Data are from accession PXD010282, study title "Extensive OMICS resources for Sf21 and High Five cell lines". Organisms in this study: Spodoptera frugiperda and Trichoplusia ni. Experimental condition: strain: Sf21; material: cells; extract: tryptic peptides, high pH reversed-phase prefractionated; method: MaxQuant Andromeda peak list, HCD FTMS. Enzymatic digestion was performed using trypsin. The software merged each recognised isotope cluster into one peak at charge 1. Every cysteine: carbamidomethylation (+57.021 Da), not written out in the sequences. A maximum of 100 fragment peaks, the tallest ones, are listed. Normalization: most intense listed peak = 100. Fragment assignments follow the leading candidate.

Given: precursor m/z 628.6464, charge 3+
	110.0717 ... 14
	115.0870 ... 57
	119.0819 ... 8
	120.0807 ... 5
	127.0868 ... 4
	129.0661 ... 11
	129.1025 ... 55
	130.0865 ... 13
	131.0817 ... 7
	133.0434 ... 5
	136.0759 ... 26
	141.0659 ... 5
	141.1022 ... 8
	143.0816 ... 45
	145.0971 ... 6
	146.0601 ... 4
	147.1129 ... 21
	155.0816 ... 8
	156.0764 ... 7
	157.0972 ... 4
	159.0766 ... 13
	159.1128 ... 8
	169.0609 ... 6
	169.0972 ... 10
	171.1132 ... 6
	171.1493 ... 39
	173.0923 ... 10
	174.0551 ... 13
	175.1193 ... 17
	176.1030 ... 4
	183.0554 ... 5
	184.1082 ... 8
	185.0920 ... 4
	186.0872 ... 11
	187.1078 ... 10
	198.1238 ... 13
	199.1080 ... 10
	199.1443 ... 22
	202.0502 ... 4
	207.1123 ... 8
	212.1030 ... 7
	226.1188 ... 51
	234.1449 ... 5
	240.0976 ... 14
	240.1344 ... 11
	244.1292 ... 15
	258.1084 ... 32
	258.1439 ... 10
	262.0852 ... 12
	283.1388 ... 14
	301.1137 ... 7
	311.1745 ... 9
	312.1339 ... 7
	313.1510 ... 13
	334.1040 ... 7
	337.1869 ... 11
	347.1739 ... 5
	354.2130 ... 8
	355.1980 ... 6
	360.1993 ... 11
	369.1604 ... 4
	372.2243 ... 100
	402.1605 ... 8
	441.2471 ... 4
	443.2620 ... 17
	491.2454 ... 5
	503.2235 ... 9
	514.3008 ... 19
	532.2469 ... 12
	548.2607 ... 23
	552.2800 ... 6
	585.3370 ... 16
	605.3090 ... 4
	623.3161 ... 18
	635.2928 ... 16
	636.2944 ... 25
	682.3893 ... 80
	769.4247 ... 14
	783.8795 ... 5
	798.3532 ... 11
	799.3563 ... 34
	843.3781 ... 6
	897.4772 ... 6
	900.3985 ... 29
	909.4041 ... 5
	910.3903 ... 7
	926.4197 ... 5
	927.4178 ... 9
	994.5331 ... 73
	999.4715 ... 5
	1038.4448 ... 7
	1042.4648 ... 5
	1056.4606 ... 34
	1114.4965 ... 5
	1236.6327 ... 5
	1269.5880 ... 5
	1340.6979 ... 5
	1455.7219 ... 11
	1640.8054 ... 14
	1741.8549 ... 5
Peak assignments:
ion	m/z
y1+ +K	147.1129
y3+ +PQ	372.2243
y4+ +A	443.2620
y5+ +A	514.3008
y6+ +A	585.3370
y7+ +P	682.3893
y8+ +S	769.4247
y10+ +GA	897.4772
y11+ +P	994.5331
y13+ +W(diox)K	1340.6979
y14+ +D	1455.7219
y16+ +GQ	1640.8054
y17+ +T	1741.8549
b2+ +AA	143.0816
b3+ +T	244.1292
y1-H2O+	129.1025
y1-NH3+	130.0865
y2-NH3+	258.1439
y3-H2O+	354.2130
y3-NH3+	355.1980
y15-NH3++	783.8795
b3-H2O+	226.1188
b4-H2O+	283.1388
a2+	115.0870
internal PG-CO	127.0868
internal GA	129.0661
internal TG-CO	131.0817
internal TG-H2O	141.0659
internal PA-CO	141.1022
internal AT-CO	145.0971
internal PG	155.0816
internal SP-CO	157.0972
internal TG	159.0766
internal PA	169.0972
internal AT	173.0923
internal SP	185.0920
internal GQ	186.0872
internal PAA	240.1344
internal GQD	301.1137
internal PAAA	311.1745
internal PGAS	313.1510
internal DW(diox)	334.1040
internal W(diox)K	347.1739
internal TGQD	402.1605
Proposed sequence: AATGQDW(diox)KPGASPAAAPQK, good, 90%
PTMs: dioxidation on W7
Chemical formula: C81H126N24O28
Precursor error: +0.0 ppm
Matched intensity: 56%
Cleavages seen: 13 of 18
Residues the ladder does not order: G4-Q5, W7-K8, G10-A11, P17-Q18